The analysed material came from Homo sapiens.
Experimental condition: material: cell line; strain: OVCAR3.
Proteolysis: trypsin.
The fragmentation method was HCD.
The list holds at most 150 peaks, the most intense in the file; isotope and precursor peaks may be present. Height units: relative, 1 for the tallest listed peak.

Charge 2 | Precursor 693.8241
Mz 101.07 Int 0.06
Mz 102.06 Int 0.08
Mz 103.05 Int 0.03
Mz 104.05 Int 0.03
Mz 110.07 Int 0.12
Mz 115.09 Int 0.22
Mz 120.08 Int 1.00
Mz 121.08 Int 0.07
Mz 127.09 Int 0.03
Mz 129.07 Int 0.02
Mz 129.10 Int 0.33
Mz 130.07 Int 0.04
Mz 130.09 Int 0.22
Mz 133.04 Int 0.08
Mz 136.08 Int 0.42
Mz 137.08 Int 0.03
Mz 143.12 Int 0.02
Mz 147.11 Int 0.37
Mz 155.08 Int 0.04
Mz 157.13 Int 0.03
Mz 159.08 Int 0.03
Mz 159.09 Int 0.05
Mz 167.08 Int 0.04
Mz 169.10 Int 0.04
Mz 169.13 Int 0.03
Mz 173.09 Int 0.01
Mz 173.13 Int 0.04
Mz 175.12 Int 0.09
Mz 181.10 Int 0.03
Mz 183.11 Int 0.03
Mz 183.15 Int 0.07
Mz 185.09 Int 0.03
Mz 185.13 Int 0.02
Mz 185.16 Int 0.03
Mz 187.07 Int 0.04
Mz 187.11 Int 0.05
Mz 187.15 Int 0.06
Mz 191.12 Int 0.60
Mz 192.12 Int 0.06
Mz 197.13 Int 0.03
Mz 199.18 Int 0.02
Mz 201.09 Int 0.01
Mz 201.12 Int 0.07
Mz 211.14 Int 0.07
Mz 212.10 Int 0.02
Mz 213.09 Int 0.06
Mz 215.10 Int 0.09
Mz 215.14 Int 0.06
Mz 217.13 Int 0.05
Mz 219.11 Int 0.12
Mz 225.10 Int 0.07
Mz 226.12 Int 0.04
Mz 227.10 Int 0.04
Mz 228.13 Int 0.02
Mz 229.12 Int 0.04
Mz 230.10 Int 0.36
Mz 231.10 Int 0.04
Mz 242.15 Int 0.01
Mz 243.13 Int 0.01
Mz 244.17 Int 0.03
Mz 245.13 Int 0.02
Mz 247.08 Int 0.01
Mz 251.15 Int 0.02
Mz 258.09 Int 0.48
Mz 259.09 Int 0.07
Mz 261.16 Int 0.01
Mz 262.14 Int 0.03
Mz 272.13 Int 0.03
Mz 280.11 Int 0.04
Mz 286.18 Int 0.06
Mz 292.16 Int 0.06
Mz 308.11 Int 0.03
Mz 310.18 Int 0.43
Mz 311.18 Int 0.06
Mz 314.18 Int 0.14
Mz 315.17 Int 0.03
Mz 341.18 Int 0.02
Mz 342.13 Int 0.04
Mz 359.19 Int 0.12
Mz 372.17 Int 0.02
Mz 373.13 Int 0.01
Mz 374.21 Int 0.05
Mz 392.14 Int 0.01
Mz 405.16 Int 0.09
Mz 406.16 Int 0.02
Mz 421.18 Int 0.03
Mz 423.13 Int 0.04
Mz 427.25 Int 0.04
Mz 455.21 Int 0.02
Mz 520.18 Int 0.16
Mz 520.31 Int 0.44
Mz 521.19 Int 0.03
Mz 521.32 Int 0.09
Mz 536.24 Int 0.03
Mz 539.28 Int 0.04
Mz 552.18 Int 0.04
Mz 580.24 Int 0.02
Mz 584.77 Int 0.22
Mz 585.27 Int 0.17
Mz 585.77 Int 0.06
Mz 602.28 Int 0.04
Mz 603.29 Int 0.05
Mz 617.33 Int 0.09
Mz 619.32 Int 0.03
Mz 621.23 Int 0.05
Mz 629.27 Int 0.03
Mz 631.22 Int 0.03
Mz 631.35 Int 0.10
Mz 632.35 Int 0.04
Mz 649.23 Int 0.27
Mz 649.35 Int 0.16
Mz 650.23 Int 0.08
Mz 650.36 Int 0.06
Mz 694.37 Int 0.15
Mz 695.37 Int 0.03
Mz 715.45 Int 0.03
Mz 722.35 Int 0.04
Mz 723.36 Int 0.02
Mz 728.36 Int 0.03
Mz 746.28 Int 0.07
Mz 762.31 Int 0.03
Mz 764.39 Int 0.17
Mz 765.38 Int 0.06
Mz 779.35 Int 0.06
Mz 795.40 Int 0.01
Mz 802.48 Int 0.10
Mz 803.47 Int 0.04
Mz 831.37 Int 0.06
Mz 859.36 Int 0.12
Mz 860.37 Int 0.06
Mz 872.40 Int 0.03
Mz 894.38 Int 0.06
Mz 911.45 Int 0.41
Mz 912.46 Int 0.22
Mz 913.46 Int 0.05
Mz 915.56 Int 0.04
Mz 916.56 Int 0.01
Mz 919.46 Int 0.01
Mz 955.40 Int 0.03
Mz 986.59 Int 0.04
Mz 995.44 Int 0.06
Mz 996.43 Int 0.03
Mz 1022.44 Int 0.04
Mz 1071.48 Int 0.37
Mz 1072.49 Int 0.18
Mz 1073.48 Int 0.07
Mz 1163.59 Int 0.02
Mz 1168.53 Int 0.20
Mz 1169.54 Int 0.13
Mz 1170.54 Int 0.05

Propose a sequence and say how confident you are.
AFPC(cam)FDEPIYK
Estimated confidence: 99%

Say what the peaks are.
102.06 Imm-E | 120.08 Imm-F | 121.08 Imm-F M+1 | 129.10 y1-H2O | 130.09 y1-NH3 | 133.04 Imm-C(cam) | 136.08 Imm-Y | 137.08 Imm-Y M+1 | 147.11 y1 | 183.15 int. PI-CO | 191.12 a2 | 192.12 a2 M+1 | 211.14 int. PI | 219.11 b2 | 227.10 int. EP | 230.10 int. PC(cam)-CO | 231.10 int. PC(cam)-CO M+1 | 258.09 int. PC(cam) | 259.09 int. PC(cam) M+1 | 280.11 int. C(cam)F-CO | 292.16 y2-H2O | 308.11 int. C(cam)F | 310.18 y2 | 311.18 y2 M+1 | 342.13 int. DEP | 374.21 int. PIY | 392.14 int. FDE | 405.16 int. FPC(cam) | 406.16 int. FPC(cam) M+1 | 423.13 int. C(cam)FD | 520.18 int. PC(cam)FD | 520.31 y4 | 521.19 int. PC(cam)FD M+1 | 536.24 y8++ | 552.18 int. C(cam)FDE | 584.77 y9++ | 585.27 y9++ M+1 | 585.77 y9++ M+2 | 631.35 y5-H2O | 632.35 y5-H2O M+1 | 649.23 int. PC(cam)FDE | 649.35 y5 | 650.23 int. PC(cam)FDE M+1 | 650.36 y5 M+1 | 746.28 int. PC(cam)FDEP | 764.39 y6 | 765.38 y6 M+1 | 911.45 y7 | 912.46 y7 M+1 | 913.46 y7 M+2 | 1071.48 y8 | 1072.49 y8 M+1 | 1073.48 y8 M+2 | 1168.53 y9 | 1169.54 y9 M+1 | 1170.54 y9 M+2

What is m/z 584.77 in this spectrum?
Ion: y9++. m/z: 584.77. Corresponds to the last 9 residues (PCFDEPIYK), charge 2+.

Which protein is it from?
Thyrotropin-releasing hormone-degrading ectoenzyme (TRHDE, Q9UKU6), residues 320 to 330.

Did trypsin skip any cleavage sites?
Missed cleavages: none.